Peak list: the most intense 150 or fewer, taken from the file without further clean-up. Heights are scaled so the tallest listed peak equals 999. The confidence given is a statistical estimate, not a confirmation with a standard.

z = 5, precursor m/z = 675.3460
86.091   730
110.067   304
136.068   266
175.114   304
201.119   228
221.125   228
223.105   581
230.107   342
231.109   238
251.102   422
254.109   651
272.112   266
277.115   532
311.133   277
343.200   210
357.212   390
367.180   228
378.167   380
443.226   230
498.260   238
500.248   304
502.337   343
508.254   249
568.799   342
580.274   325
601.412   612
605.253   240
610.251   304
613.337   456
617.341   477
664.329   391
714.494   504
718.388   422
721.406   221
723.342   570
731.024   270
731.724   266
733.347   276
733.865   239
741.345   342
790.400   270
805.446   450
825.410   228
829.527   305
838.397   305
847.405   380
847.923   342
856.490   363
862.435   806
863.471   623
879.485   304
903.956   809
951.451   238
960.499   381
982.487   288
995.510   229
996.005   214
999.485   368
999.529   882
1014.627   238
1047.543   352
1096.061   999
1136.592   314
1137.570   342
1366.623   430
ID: SYTFELLTQVPSSILDLVDDHHGSTGGQTVR - 0.90
Modified residues: none; Monoisotopic mass: 3371.6634 Da; Share of listed intensity explained: 41%; Backbone bonds with an ion: 12 of 30; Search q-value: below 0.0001; Protein's organism: Homo sapiens; Observed mass: 3371.694 Da; Residues the ladder does not order: S1-Y2, T3-L6, L7-V10, P11-S13, D16-L17, D19-H21, G23-S24, G26-R31
Assigned peaks: 223.105 [a2] | 251.102 [b2] | 343.200 [int. LTQ] | 378.167 [int. TFE] | 500.248 [y10++] | 610.251 [b5-H2O] | 617.341 [y6] | 718.388 [y7] | 723.342 [b6-H2O] | 731.024 [y21+++] | 733.347 [y14++] | 741.345 [b6] | 838.397 [y16-H2O++] | 847.405 [y16++] | 862.435 [y9] | 903.956 [y17++] | 960.499 [y18++] | 982.487 [y10-NH3] | 995.510 [y19-NH3++] | 996.005 [y19-NH3++ isotope] | 999.485 [y10] | 1096.061 [y21++] | 1136.592 [y22-H2O++] | 1366.623 [y13]

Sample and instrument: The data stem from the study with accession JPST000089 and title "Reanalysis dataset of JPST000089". Origin (species): Homo sapiens. Experimental condition: strain: TIG-120; material: dermal fibroblast cells. Enzyme used for proteolysis: trypsin. Data acquired on TripleTOF 5600.